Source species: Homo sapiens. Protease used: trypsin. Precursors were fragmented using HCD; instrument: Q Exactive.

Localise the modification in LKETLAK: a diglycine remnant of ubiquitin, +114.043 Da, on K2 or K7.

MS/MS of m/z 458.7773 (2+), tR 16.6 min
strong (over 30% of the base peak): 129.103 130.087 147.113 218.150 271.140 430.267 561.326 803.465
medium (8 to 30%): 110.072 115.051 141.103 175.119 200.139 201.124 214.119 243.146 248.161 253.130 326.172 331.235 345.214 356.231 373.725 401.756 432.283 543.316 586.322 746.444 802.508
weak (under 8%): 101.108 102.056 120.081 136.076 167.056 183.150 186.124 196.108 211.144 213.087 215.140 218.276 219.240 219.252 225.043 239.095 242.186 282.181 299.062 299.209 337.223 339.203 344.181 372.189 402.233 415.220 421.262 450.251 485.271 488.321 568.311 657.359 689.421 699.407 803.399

K2 is the site: LK(gg)ETLAK. The signal assigned to y1 at 147.113, y2 at 218.150 and y5 at 561.326 is compatible with K2 and not with K7.

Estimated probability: 0.99
Explained peaks: immonium K = 101.108 | immonium E = 102.056 | y1-H2O = 129.103 | y1-NH3 = 130.087 | y1 = 147.113 | y2-H2O = 200.139 | y2-NH3 = 201.124 | int(TL) = 215.140 | y2 = 218.150 | int(ETL-H2O) = 326.172 | y3 = 331.235 | b2-NH3 = 339.203 | int(ETL) = 344.181 | b2 = 356.231 | int(K(gg)E) = 372.189 | y6++ = 402.233 | int(ETLA) = 415.220 | y4 = 432.283 | b3 = 485.271 | y5-H2O = 543.316 | y5 = 561.326 | b4-H2O = 568.311 | b4 = 586.322 | b5 = 699.407 | y6 = 803.465